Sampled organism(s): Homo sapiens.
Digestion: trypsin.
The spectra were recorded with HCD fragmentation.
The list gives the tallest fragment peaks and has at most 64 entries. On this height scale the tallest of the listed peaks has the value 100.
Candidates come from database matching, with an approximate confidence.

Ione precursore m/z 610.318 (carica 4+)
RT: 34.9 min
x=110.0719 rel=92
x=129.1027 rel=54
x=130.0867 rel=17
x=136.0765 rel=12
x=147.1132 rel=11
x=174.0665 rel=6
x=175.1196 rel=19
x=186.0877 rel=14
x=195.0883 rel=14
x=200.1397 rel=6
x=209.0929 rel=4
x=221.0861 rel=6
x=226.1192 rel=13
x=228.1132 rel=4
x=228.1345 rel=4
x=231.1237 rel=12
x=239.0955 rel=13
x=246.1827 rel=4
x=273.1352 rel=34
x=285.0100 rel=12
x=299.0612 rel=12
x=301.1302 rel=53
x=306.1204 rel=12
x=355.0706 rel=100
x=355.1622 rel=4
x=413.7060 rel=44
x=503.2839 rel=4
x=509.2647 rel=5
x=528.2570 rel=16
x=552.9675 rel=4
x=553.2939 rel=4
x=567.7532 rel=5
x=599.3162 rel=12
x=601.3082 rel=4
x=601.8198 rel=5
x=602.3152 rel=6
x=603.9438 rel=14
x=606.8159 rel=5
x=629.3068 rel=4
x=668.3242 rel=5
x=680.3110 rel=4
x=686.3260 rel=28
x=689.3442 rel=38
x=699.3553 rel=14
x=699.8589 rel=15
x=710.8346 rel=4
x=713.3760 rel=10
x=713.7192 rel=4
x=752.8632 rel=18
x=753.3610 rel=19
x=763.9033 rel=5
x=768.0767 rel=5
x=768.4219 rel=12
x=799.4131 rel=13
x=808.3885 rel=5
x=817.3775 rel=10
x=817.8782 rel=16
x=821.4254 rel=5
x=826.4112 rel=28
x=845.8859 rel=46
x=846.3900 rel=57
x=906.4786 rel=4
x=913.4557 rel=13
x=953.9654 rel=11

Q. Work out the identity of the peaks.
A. 110.07 -> imm(H), 129.10 -> y1-H2O, 130.09 -> y1-NH3, 136.08 -> imm(Y), 147.11 -> y1, 195.09 -> int(HG), 200.14 -> int(KA), 228.13 -> int(LN), 246.18 -> y2, 273.14 -> a2, 301.13 -> b2, 413.71 -> y7^2, 503.28 -> y4, 509.26 -> y14^3, 528.26 -> b5, 599.32 -> y11^2, 601.31 -> a6, 629.31 -> b6, 668.32 -> b7-H2O, 686.33 -> b7, 689.34 -> y6, 699.36 -> y13^2, 699.86 -> y13^2 isotope, 713.38 -> y21^3, 799.41 -> b8, 808.39 -> y7-H2O, 826.41 -> y7, 913.46 -> b9

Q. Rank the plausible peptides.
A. HYGGLTGLNKAETAAKHGEEQVK - 99%

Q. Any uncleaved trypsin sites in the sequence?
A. The peptide has 2, after K10 and K16.

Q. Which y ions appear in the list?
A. y1, y2, y4, y6, y7, y11, y13, y14 and y21.

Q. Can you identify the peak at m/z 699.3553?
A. m/z 699.3553 is due to y13^2, that is, the last 13 residues (AETAAKHGEEQVK), charge 2+.

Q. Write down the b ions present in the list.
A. b2, b5, b6, b7, b8 and b9.